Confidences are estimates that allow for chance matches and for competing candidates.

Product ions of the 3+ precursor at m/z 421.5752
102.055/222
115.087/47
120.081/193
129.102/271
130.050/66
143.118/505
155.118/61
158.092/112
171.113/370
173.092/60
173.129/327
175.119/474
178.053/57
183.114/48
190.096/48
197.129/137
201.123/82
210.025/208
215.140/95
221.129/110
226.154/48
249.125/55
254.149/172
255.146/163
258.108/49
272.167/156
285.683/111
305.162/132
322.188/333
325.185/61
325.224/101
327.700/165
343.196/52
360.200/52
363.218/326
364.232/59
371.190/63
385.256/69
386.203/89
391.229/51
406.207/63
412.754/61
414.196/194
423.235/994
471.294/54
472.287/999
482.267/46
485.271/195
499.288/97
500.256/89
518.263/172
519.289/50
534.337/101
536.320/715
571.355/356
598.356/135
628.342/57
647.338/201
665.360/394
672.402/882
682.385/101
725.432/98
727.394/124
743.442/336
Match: VKEAGIEITFR, probability 99%
Modified residues: none
Theoretical neutral mass: 1261.7030 Da
Precursor error: +0.6 ppm
Matched intensity: 35%
Bond coverage: 6 of 10
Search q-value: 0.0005
Order not shown by the fragments: V1-G5
Assigned peaks:
y_1: 175.119
y_2: 322.188
y_3: 423.235
y_4: 536.320
y_5: 665.360
b_5: 485.271
b_6: 598.356
b_7: 727.394
y_1-NH3: 158.092
y_2-NH3: 305.162
y_3-NH3: 406.207
y_4-NH3: 519.289
EAG internal: 258.108
EAGI internal: 371.190
KEAG internal: 386.203
immonium E: 102.055
immonium F: 120.081
Probable second peptide in the scan: VATVSLPR (2+), giving b_2 171.113, y_3 385.256, y_4 472.287, y_5 571.355, y_6 672.402, y_7 743.442

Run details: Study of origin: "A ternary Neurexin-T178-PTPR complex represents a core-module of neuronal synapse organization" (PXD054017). Species listed for the study: Mus musculus and Rattus norvegicus. For digestion, trypsin was used.